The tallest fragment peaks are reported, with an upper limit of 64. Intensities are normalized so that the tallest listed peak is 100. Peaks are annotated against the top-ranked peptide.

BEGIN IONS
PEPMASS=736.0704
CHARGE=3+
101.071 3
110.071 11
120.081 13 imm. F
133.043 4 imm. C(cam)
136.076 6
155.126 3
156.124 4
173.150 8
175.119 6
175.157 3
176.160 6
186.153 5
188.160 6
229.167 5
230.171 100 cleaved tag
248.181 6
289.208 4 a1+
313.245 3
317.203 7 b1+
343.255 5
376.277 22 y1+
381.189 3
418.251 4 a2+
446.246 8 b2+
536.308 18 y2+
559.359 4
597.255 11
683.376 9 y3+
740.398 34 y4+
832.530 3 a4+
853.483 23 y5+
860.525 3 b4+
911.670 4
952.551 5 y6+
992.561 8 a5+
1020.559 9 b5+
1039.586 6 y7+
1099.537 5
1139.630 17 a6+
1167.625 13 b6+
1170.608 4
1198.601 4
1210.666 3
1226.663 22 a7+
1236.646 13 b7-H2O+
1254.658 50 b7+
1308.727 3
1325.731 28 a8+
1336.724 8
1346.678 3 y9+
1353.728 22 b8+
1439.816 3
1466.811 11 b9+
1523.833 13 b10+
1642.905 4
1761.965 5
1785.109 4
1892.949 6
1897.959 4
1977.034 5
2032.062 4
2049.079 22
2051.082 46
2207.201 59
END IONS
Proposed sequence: (tmt)-SEGK(tmt)C(cam)FSVLGFC(cam)K(tmt) (99%)
Intensity explained: 62% | From protein: X-ray repair cross-complementing protein 5 (XRCC5, P13010) | Order not fixed by the main ion series: G3-K4

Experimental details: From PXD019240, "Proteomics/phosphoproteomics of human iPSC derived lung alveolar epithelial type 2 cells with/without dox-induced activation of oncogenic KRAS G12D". Sample source (organism): Homo sapiens. Sample details: strain: iPSC line with NKX2-1 GFP and SFTPC tdTomato reporters; material: iPSC-derived alveolar epithelial type 2 cells; genotype: doxycycline-inducible KRAS G12D in AAVS1; extract: whole proteome; tmt mix: doxycycline vs vehicle. Proteins were proteolysed with trypsin. What were the spectra measured on? Q Exactive HF-X. Note that fragments of known charge are reported as if singly charged.